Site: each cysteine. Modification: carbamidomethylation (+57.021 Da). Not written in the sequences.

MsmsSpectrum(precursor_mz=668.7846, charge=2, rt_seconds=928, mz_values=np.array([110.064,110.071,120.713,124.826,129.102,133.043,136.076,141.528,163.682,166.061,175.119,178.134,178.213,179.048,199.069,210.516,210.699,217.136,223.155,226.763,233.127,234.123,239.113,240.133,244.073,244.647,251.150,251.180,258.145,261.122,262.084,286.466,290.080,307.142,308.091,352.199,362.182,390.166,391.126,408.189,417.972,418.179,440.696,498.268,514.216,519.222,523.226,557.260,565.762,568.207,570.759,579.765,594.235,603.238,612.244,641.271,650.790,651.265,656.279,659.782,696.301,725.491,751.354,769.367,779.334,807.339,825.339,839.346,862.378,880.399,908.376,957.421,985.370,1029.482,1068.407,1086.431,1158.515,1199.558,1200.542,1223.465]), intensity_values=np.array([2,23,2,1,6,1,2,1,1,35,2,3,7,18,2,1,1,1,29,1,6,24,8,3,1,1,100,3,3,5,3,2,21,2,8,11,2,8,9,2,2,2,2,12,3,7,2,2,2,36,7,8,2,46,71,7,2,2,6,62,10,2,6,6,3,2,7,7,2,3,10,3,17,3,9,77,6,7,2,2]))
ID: IHTCEKPYEC (secure)
Calculated monoisotopic mass: 1335.5588 Da | Bond coverage: 8 of 9 | Neutral mass: 1335.555 Da
Annotated peaks:
mz,ion
179.048,y1
308.091,y2
568.207,y4
696.301,y5
825.339,y6
985.370,y7
1086.431,y8
1223.465,y9
612.244,y9^2+
251.150,b2
352.199,b3
641.271,b5
769.367,b6
1029.482,b8
1158.515,b9
579.765,b9^2+
290.080,y2-18
807.339,y6-18
1068.407,y8-18
603.238,y9-18^2+
751.354,b6-18
570.759,b9-18^2+
223.155,a2
659.782,precursor-18^2+
233.127,int. PY-28
239.113,int. HT
240.133,int. EK-18
244.073,int. TC-18
258.145,int. EK
261.122,int. PY
262.084,int. TC
390.166,int. PYE
391.126,int. TCE
418.179,int. CEK
519.222,int. TCEK
110.071,imm. H
133.043,imm. C(cam)
136.076,imm. Y

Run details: Conditions of this sample: run type: standard; material: synthetic tryptic peptide pool. Run on Orbitrap Fusion ETD, fragmented with HCD. Material: synthetic peptides.